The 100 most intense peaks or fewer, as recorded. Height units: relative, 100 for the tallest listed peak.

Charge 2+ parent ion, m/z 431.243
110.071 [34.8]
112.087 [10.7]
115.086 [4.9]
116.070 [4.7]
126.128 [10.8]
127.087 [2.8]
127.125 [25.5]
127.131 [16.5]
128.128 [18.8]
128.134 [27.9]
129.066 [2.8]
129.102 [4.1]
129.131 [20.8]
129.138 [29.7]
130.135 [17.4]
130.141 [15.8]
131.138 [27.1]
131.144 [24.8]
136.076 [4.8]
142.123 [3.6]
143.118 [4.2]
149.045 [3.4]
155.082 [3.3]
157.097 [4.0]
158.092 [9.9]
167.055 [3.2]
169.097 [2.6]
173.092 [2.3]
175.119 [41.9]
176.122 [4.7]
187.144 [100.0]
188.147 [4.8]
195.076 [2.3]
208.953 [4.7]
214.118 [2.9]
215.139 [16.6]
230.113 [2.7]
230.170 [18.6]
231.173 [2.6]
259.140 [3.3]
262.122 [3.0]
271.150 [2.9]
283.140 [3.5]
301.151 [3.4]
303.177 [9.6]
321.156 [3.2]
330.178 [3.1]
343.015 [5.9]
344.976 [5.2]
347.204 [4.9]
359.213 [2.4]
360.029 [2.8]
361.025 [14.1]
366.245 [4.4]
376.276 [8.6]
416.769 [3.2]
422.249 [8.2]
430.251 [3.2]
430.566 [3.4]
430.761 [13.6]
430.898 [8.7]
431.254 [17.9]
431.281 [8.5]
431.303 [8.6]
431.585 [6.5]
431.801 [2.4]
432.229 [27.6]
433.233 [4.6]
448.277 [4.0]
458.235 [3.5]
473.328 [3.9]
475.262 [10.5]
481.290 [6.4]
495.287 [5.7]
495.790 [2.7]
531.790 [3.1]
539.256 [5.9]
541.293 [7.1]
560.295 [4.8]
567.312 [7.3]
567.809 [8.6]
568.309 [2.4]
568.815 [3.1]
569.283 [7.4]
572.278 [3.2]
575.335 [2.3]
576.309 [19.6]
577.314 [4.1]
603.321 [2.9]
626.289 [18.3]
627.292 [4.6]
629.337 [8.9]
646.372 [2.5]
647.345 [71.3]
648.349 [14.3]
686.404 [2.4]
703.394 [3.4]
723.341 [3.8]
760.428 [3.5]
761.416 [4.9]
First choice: TLATQATR
ID confidence: very strong
Modified residues: none; Theoretical neutral mass: 860.4716 Da; Cleavages seen: 6 of 7; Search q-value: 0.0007; Protein match: ADP-ribosylation factor GTPase-activating protein 3 (Arfgap3, Q9D8S3); Residues: 119-126; Protein's organism: Mus musculus; Observed mass: 860.471 Da; Order not fixed by the main ion series: A6-T7
Labelled peaks: 187.14 a2; 647.35 y6; 175.12 y1; 129.14 reporter; 128.13 reporter; 131.14 reporter; 127.13 reporter; 131.14 reporter; 129.13 reporter; 576.31 y5; 128.13 reporter; 130.14 reporter; 215.14 b2; 127.13 reporter; 130.14 reporter; 648.35 y6 isotope; 126.13 reporter; 112.09 Imm-R-NH3; 475.26 y4; 158.09 y1-NH3; 629.34 y6-H2O; 347.20 y3; 188.15 a2 isotope; 176.12 y1 isotope; 577.31 y5 isotope; 283.14 ATQ-H2O internal; 458.24 y4-NH3; 760.43 y7; 301.15 ATQ internal; 155.08 AT-H2O internal; 259.14 y2-NH3; 330.18 y3-NH3; 230.11 TQ internal; 173.09 AT internal

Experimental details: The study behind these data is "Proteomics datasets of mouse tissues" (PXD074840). The sample was taken from Mus musculus. Sample details: strain: C57BL/6N; sex: male and female mixed in TMT set. Digest: trypsin. Mass spectrometer: Orbitrap Exploris 240. Fragmentation method: HCD.